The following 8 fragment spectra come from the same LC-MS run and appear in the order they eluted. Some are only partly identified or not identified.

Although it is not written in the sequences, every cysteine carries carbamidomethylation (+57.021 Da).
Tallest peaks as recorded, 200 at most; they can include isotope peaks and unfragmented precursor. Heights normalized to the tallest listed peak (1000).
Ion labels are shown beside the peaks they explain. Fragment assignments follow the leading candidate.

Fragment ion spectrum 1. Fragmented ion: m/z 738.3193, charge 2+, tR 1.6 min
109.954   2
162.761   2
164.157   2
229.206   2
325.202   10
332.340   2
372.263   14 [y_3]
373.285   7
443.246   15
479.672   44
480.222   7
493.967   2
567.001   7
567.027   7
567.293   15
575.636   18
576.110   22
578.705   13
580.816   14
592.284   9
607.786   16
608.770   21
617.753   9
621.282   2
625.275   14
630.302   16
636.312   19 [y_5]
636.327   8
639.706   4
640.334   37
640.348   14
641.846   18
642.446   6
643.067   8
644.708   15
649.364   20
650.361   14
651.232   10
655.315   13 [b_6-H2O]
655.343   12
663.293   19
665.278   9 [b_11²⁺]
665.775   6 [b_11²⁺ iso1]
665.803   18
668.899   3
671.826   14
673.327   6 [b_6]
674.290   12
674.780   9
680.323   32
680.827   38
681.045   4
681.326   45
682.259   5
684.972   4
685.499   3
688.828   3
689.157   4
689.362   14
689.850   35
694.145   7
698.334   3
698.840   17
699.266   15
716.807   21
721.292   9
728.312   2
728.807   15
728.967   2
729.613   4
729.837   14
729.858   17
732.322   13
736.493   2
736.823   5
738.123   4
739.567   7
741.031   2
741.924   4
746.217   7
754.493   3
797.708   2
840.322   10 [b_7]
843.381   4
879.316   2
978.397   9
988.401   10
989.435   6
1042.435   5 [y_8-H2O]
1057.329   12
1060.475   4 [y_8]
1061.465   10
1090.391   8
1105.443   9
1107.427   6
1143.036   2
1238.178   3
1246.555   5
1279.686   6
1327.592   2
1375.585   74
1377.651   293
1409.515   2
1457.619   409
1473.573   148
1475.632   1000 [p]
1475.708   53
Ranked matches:
1. ETGQTRS(ph)PS(ph)PKK (confidence 30%)
2. ET(ph)GQTRSPS(ph)PKK (confidence 20%)
3. ETGQT(ph)RSPS(ph)PKK (confidence 5%)

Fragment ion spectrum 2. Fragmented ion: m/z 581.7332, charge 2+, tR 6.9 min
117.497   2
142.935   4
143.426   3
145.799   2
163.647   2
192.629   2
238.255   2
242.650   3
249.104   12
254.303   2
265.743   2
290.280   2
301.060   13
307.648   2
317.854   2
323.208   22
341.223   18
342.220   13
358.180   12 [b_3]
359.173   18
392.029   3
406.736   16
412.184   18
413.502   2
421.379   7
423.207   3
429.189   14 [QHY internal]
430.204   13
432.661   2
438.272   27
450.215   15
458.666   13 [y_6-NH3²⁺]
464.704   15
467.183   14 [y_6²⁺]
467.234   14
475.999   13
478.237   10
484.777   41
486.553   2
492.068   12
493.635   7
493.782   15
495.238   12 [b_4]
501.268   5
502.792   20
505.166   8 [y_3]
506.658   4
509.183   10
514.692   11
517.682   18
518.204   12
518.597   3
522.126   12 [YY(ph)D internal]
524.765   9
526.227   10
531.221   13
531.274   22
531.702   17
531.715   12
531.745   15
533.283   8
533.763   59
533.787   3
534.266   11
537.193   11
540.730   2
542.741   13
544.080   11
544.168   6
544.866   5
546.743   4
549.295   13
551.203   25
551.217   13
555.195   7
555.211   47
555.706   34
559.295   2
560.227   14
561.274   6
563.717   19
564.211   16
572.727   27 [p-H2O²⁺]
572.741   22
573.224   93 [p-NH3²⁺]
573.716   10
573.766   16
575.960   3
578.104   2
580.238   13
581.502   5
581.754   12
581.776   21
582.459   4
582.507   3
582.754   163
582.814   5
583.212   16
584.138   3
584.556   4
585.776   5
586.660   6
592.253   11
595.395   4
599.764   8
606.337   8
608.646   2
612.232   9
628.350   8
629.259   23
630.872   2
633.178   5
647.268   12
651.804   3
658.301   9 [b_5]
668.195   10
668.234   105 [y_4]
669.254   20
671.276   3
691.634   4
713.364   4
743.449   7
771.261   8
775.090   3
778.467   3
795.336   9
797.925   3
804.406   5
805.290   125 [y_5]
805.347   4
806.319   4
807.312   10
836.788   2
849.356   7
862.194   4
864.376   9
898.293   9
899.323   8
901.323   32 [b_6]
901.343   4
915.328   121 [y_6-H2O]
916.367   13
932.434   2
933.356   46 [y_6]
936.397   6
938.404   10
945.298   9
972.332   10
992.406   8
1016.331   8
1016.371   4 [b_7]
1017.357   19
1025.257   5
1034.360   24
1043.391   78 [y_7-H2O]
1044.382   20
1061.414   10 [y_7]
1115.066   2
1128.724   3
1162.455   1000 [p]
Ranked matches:
1. TQQHYY(ph)DK (confidence 65%)
2. TQQHY(ph)YDK (confidence 30%)

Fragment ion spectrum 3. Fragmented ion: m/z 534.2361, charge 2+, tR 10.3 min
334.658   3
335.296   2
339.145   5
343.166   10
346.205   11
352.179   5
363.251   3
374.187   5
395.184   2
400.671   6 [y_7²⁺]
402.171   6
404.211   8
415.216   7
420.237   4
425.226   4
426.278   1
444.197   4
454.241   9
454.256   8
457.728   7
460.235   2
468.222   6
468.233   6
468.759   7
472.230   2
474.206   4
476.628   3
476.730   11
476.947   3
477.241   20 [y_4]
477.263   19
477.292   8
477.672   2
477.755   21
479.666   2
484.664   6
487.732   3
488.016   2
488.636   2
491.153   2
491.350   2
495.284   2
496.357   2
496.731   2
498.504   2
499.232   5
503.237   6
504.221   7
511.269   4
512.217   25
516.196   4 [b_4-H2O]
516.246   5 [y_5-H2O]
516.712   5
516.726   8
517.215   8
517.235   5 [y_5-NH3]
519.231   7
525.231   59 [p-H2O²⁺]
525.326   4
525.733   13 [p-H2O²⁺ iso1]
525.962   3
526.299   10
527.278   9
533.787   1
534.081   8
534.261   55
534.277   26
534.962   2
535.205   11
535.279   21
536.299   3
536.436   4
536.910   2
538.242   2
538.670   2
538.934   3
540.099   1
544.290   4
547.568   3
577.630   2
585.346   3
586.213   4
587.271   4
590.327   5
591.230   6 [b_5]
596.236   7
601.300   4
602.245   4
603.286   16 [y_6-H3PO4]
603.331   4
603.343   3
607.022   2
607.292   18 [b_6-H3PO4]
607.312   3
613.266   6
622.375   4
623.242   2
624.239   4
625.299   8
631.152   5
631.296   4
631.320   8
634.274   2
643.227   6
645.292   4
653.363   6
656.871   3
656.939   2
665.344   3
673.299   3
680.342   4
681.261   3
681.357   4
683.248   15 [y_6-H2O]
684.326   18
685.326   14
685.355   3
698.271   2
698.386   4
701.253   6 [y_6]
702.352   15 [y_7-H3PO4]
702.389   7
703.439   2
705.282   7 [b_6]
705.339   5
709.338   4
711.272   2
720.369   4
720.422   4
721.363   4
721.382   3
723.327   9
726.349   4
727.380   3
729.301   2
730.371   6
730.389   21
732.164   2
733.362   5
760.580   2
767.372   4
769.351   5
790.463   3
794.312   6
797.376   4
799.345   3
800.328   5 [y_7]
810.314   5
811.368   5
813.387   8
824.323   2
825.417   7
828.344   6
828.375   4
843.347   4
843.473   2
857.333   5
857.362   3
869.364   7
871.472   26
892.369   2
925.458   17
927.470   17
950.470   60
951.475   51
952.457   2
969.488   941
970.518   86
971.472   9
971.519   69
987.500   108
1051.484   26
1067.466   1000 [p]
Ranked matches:
1. (pyro)-QRVS(ph)GNTSR (confidence 85%)

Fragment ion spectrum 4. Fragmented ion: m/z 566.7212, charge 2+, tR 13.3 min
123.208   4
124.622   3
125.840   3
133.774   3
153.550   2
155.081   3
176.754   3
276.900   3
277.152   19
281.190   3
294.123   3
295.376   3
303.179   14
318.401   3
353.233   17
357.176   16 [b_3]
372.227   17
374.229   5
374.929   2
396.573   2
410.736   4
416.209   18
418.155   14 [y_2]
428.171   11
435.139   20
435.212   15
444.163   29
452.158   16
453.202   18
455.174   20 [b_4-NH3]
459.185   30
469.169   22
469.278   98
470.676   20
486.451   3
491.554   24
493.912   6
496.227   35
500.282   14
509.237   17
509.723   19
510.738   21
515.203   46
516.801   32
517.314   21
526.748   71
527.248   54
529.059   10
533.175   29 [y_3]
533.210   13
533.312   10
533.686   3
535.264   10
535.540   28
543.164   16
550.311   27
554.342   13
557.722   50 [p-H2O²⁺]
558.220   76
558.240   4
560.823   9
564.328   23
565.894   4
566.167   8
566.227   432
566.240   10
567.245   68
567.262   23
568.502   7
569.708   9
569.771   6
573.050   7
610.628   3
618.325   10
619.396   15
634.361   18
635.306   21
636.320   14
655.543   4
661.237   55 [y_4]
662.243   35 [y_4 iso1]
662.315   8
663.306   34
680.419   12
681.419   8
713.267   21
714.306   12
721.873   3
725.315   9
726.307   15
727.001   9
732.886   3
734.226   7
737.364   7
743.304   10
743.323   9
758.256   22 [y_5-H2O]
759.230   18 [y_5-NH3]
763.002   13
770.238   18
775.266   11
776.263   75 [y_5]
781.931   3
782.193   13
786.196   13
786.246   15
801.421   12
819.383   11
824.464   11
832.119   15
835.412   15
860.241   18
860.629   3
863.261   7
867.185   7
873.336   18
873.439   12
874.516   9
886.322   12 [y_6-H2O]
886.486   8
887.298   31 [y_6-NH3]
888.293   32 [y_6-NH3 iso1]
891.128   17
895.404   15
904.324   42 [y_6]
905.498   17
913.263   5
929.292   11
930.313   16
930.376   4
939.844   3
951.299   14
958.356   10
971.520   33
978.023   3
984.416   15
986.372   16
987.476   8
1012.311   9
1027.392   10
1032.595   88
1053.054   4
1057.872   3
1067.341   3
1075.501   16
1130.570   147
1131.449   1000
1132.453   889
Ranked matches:
1. DLQDQDY(ph)R (confidence 90%)

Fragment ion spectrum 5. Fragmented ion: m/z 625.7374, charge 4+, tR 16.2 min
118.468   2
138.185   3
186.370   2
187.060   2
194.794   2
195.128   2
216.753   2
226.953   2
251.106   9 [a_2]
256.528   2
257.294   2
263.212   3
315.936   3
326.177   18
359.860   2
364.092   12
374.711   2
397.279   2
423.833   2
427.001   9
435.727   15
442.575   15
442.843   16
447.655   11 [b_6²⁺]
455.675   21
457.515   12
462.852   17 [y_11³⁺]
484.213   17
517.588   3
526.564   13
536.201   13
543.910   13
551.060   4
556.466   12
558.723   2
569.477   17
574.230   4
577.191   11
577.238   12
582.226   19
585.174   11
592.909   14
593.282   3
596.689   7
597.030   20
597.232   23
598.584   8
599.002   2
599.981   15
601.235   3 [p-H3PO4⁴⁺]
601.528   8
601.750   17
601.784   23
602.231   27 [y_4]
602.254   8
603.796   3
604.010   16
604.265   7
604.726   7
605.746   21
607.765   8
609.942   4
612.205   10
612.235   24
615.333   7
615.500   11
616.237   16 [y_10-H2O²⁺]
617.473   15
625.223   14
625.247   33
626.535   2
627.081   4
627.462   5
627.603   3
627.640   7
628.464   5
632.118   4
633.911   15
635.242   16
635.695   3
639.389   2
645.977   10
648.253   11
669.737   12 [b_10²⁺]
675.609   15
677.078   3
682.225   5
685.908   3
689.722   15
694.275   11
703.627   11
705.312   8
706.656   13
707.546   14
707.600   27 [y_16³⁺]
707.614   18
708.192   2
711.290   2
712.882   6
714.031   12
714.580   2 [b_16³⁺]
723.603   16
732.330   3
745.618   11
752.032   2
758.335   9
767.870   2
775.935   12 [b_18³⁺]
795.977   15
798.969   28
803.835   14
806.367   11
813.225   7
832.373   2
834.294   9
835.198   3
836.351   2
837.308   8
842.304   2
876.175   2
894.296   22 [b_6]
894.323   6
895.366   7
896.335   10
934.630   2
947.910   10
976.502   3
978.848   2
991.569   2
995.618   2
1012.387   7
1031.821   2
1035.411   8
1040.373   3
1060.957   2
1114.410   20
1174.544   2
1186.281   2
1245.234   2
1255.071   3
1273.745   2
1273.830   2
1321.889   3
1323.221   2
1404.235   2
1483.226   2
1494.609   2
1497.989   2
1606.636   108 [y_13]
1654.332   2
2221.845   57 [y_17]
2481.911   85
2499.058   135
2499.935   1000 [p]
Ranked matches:
1. DYTY(ph)RDYGHSSSRDDY(ph)PSR (confidence 35%)
2. DY(ph)TYRDYGHSSSRDDY(ph)PSR (confidence 30%)
3. DYT(ph)YRDYGHSSSRDDY(ph)PSR (confidence 10%)

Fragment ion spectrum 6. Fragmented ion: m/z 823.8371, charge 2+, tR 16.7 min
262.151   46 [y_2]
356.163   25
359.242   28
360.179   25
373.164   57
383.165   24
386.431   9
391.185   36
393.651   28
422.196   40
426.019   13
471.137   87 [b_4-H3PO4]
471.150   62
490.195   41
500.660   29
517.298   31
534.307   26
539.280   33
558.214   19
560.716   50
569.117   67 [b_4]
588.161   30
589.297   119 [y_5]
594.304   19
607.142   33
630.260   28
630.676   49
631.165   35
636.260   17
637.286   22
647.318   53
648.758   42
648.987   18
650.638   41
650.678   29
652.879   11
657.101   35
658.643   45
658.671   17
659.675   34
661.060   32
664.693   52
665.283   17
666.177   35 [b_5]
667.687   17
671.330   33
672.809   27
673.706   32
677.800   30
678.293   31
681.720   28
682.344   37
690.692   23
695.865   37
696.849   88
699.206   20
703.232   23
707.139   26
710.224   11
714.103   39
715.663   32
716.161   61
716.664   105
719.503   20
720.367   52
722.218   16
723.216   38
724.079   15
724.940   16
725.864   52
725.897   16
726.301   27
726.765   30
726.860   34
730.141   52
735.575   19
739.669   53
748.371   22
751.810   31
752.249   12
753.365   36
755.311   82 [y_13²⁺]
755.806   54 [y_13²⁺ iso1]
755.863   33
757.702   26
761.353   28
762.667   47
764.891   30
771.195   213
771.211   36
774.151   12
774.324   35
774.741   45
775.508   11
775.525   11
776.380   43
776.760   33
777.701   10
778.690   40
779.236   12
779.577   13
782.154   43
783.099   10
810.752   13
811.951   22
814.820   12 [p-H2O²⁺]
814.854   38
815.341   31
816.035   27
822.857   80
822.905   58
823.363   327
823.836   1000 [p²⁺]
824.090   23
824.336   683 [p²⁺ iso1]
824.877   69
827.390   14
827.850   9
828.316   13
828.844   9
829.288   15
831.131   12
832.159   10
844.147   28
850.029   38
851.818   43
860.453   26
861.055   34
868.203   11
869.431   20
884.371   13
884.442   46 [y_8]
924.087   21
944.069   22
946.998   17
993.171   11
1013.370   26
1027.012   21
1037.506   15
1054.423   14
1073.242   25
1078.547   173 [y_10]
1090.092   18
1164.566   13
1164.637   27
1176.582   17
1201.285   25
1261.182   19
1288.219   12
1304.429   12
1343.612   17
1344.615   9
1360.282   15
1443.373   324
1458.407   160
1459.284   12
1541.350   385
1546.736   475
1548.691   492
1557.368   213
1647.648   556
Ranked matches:
1. HS(ph)PS(ph)PPPPTPTESR (confidence 90%)

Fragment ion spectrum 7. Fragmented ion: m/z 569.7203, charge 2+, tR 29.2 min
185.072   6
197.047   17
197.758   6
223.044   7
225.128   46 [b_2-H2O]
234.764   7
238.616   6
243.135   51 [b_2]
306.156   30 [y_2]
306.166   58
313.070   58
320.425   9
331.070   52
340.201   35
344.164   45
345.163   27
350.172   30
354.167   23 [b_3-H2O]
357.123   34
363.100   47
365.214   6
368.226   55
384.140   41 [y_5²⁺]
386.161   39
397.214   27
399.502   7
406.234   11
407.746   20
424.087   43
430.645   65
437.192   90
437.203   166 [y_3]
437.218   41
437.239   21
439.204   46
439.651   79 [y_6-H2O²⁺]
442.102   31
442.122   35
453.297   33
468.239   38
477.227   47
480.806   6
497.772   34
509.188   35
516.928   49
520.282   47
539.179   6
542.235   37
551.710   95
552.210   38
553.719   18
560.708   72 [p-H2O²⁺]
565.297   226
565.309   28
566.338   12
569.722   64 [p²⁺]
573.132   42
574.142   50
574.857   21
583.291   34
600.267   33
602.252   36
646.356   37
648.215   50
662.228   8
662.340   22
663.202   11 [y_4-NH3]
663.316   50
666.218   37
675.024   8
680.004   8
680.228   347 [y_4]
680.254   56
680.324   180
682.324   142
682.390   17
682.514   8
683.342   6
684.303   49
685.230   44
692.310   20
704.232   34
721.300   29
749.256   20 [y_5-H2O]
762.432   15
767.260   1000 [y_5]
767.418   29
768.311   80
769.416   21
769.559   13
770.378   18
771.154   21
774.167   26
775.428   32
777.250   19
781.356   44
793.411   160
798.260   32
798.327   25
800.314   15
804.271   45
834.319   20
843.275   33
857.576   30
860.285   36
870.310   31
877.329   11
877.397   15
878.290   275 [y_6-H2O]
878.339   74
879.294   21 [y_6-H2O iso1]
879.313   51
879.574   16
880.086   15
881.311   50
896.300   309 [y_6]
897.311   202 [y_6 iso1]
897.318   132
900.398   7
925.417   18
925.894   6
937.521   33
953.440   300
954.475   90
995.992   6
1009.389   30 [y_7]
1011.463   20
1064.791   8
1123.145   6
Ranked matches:
1. ELESY(ph)MMR (confidence 99%)

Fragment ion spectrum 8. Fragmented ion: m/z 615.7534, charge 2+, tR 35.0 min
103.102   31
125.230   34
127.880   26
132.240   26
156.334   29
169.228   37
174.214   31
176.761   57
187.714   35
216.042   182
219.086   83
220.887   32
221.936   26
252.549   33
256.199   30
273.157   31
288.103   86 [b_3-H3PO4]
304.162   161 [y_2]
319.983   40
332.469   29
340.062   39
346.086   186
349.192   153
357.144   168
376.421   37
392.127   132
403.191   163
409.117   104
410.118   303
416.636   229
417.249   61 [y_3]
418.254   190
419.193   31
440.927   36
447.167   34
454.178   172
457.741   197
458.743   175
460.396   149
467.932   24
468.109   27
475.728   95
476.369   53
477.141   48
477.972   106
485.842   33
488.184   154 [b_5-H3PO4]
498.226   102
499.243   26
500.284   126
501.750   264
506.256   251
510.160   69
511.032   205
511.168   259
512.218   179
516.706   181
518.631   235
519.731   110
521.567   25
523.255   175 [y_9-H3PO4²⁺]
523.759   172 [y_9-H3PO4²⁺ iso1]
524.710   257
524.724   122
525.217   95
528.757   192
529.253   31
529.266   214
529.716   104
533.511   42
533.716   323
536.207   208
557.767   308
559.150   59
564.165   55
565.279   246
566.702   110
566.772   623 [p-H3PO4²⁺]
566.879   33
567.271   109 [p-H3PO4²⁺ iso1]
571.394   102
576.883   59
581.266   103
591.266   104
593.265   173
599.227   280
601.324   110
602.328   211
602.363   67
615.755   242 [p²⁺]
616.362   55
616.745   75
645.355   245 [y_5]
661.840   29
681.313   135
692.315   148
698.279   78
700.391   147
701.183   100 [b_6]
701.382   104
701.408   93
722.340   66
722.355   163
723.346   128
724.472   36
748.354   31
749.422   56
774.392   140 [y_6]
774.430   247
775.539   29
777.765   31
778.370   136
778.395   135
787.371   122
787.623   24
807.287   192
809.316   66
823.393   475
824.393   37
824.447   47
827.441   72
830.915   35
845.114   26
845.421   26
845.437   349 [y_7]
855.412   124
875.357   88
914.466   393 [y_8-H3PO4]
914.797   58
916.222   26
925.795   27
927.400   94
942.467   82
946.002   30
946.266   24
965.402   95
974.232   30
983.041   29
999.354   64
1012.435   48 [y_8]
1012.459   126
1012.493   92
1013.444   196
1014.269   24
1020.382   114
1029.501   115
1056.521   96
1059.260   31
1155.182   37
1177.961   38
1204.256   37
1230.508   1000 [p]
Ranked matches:
1. SMS(ph)AEDLLER (confidence 90%)

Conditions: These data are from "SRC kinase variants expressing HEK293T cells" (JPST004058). Sample: Homo sapiens. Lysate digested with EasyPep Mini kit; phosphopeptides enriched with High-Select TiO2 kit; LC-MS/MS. Recorded for this sample: strain: HEK293T; material: cell lysate; extract: TiO2 phosphopeptide enrichment. The protein sample was treated with trypsin for digestion.